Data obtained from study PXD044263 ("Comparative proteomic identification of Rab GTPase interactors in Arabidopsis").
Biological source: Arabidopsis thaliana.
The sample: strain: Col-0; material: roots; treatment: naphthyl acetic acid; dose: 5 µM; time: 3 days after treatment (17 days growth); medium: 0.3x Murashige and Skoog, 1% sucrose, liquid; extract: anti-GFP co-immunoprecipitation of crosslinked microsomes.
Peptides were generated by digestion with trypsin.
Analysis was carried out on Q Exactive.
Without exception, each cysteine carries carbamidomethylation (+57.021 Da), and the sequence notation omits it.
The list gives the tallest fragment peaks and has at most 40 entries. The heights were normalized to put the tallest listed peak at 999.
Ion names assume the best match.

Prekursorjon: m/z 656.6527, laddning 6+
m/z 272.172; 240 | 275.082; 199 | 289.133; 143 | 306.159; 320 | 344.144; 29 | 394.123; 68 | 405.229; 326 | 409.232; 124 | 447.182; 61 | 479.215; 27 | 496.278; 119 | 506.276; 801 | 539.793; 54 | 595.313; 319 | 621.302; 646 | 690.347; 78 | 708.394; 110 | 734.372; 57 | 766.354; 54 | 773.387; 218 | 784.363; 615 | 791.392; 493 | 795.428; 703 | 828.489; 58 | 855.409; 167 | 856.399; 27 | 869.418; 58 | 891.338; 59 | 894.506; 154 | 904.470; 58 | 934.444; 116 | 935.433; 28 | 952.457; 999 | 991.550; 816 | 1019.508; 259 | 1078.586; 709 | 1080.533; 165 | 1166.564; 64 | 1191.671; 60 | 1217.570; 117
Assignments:
m/z 306.159: y2 +MR
m/z 405.229: y3 +V
m/z 506.276: y4 +T
m/z 621.302: y5 +D
m/z 784.363: y6 +Y
m/z 855.409: y7 +A
m/z 952.457: y8 +P
m/z 1080.533: y9 +Q
m/z 1217.570: y10 +H
m/z 734.372: y12^2 +HL
m/z 690.347: b6
m/z 791.392: b7 +T
m/z 904.470: b8 +I
m/z 1019.508: b9 +D
m/z 1166.564: b10 +F
m/z 289.133: y2-17
m/z 766.354: y6-18
m/z 934.444: y8-18
m/z 935.433: y8-17
m/z 773.387: b7-18
m/z 275.082: int CN
m/z 479.215: int YDTV
Ranked matches:
1) FGLKEDTIDFIGHAVALHCNDNHLHQPAYDTVMR	0.90
Mods: only the fixed ones
Molecular formula: C173H260N50O52S2
Monoisotopic mass: 3933.8679 Da
Intensity explained: 61%
Measured neutral mass: 3933.873 Da
Residues the ladder does not order: F1-D6, I11-N22, H23-L24, M33-R34